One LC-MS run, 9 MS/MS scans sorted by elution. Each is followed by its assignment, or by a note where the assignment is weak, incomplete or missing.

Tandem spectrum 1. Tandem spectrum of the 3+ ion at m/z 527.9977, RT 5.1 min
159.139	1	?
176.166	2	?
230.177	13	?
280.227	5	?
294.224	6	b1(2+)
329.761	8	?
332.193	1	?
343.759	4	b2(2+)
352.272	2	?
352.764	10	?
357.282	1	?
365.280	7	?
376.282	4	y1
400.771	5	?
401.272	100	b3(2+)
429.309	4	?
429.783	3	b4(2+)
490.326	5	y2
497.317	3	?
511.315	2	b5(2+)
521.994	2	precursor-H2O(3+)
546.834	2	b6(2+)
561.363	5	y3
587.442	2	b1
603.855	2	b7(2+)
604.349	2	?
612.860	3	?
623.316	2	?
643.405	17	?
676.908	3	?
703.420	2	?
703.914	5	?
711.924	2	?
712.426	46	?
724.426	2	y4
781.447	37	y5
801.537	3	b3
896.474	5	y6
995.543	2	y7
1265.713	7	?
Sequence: [TMT6plex]-K[TMT6plex]VN[Deamidated]GYANK[TMT6plex]
Probability: 0.99
Share of listed intensity explained: 55% | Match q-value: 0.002 | Protein's organism: Escherichia coli | Order not fixed by the main ion series: none

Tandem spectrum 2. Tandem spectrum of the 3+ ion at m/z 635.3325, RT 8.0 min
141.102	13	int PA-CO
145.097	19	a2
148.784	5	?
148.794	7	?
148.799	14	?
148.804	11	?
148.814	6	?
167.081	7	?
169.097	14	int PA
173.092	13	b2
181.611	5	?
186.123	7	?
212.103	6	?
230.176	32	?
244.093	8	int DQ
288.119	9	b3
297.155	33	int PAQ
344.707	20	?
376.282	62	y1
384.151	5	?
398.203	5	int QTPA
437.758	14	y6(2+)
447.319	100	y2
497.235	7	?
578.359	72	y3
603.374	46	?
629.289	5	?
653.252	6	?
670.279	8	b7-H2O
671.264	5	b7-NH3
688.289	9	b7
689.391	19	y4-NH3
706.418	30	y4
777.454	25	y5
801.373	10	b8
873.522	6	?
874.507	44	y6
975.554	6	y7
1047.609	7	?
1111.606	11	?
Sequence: TADQGTNIQTPAQMAK[TMT6plex]
Probability: 0.99
Share of listed intensity explained: 71% | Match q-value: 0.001 | Protein's organism: Escherichia coli | Order not fixed by the main ion series: T1-A2, Q4-N7

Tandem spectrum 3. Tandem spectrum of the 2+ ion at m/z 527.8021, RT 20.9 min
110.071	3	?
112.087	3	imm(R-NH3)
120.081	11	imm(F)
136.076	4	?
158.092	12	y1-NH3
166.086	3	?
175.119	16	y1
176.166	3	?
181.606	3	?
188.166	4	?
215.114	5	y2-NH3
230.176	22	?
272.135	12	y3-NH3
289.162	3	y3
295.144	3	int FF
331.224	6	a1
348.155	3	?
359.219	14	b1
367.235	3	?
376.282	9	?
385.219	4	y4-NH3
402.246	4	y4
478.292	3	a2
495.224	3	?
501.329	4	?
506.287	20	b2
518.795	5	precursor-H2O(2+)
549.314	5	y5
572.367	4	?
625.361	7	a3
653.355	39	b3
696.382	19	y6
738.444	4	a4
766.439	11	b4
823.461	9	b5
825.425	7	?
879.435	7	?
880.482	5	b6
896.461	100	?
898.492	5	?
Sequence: [TMT6plex]-EFFIGGR
Probability: 0.99
Share of listed intensity explained: 54% | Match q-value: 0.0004 | Order not fixed by the main ion series: none

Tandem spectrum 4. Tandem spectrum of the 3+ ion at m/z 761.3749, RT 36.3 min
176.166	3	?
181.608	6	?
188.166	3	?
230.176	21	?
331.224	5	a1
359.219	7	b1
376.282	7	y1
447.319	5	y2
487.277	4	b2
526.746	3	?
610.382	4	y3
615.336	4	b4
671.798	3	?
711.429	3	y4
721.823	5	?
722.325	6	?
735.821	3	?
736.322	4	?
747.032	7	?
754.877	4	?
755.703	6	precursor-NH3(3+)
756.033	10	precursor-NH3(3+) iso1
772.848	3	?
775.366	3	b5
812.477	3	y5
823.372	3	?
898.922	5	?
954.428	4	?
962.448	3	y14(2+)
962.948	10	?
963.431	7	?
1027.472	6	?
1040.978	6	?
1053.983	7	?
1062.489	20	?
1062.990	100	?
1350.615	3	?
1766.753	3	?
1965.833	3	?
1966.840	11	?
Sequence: [TMT6plex]-EQGAC[Carbamidomethyl]PWFNETTYAK[TMT6plex] + a sodium ion in place of a proton (+21.982 Da) (site open)
Probability: 0.90
Protein's organism: Escherichia coli

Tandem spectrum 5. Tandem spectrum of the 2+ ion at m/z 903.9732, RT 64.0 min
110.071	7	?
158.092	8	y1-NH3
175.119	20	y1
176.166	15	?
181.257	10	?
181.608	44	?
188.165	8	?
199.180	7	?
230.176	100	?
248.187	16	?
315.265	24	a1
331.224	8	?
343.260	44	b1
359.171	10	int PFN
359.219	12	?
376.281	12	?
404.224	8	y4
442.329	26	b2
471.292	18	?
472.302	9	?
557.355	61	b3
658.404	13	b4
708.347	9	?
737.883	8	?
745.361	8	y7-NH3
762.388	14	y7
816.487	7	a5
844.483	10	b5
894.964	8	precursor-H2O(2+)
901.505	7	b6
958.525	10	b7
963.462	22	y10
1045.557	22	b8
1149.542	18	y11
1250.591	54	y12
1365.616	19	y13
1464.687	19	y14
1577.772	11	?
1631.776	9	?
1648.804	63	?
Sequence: [TMT6plex]-LVDTWGGSPFNAASR
Probability: 0.99
Share of listed intensity explained: 54% | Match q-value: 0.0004 | Protein's organism: Escherichia coli | Order not fixed by the main ion series: P9-N11, A12-S14

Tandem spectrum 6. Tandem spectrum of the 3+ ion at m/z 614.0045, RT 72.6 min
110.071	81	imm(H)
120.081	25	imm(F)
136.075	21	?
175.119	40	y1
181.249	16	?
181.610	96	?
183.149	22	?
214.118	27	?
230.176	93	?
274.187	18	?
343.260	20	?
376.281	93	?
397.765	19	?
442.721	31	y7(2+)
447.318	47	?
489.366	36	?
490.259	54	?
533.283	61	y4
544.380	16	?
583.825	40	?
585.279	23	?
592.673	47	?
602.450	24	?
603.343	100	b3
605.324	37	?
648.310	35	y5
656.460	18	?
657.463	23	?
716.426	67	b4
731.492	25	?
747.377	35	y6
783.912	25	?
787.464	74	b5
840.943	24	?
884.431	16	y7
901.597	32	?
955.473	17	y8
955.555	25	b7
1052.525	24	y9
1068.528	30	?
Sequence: [TMT6plex]-MELIAPAHVDNPFR via the M+1 peak
Probability: 0.99
Share of listed intensity explained: 41% | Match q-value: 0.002 | Protein's organism: Escherichia coli | Order not fixed by the main ion series: M1-L3, N11-F13

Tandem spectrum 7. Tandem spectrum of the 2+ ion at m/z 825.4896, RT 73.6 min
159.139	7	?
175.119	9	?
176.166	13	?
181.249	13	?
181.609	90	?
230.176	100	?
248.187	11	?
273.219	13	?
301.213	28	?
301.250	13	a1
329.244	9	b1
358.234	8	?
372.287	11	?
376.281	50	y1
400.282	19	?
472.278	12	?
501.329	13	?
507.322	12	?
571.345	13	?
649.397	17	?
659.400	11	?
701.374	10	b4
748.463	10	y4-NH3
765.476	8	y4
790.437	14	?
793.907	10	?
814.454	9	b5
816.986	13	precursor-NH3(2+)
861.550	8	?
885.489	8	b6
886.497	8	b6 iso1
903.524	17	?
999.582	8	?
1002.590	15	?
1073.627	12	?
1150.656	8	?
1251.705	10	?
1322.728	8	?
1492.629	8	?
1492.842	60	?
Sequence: [TMT6plex]-VEENLALFEK[TMT6plex]
Probability: 0.70

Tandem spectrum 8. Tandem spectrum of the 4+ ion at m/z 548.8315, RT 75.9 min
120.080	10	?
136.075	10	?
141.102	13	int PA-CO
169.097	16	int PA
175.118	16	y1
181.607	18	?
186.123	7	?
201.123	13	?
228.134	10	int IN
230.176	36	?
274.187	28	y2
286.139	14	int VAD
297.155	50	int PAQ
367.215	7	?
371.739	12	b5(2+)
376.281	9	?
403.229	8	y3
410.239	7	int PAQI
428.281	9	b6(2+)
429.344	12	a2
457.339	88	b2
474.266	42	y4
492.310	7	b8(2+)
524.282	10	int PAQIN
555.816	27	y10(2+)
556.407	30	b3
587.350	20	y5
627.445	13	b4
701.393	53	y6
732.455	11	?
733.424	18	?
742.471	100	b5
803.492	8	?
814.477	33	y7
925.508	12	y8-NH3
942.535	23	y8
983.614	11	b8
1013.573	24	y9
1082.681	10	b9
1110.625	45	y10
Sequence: K[TMT6plex]VVADIAGVPAQINIAEVR
Probability: 0.98
Share of listed intensity explained: 83% | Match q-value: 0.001 | Protein's organism: Escherichia coli | Order not fixed by the main ion series: K1-V2, A7-G8

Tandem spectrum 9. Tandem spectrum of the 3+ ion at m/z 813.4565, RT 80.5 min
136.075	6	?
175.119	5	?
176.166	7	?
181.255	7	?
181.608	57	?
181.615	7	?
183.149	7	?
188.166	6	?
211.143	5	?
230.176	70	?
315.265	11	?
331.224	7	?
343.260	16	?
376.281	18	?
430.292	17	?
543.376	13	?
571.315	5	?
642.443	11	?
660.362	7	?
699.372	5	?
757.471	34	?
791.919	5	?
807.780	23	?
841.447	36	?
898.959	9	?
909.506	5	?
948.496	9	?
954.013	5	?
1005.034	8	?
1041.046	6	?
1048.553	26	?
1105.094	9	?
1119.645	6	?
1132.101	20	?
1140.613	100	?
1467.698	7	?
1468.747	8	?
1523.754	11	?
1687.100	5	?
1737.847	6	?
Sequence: no reliable match

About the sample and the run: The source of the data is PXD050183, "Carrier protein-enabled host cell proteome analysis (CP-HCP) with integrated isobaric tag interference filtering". The sample comes from Escherichia coli. Conditions of this sample: strain: DH5-alpha; material: cell lysate digest; medium: LB broth. Proteolysis: trypsin. Acquisition: HCD on Orbitrap Fusion.